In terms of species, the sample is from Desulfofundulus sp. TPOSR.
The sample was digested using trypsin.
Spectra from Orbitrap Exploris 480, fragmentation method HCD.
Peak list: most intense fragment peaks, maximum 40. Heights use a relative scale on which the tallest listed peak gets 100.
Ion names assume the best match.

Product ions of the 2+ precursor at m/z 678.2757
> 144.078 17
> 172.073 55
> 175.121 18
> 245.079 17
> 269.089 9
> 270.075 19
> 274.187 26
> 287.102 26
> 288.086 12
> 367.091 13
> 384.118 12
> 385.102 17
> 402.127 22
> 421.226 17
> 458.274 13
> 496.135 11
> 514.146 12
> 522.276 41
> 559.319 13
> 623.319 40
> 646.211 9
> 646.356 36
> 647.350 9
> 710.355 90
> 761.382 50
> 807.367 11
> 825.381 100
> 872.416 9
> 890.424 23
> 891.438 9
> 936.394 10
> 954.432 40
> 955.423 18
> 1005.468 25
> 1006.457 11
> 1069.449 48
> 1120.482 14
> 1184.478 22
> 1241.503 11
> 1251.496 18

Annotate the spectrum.
  175.121 y1 +R
  274.187 y2 +V
  421.226 y3 +M[+15.9949]
  522.276 y4 +T
  623.319 y5 +T
  710.355 y6 +S
  825.381 y7 +D
  954.432 y8 +E
  1069.449 y9 +D
  1184.478 y10 +D
  1241.503 y11 +G
  172.073 b2 +NG
  287.102 b3 +D
  402.127 b4 +D
  646.211 b6 +ED
  458.274 y4-CH4SO
  646.356 y6-CH4SO
  761.382 y7-CH4SO
  807.367 y7-H2O
  890.424 y8-CH4SO
  1120.482 y10-CH4SO
  269.089 b3-H2O
  270.075 b3-NH3
  384.118 b4-H2O
  385.102 b4-NH3
  514.146 b5-NH3
  144.078 a2
  245.079 DE internal
  288.086 GDD internal

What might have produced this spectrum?
NGDDEDSTTM[+15.9949]VR 99%

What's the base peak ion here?
Identity of m/z 825.381: y7 - the last 7 residues (DSTTMVR), charge 1+.

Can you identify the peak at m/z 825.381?
m/z 825.381 is labelled y7, which refers to the last 7 residues (DSTTMVR), charge 1+.

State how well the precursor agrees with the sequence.
The calculated m/z equals 678.2726; accordingly, the error equals +4.5 ppm.

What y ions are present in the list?
y1, y2, y3, y4, y5, y6, y7, y8, y9, y10 and y11.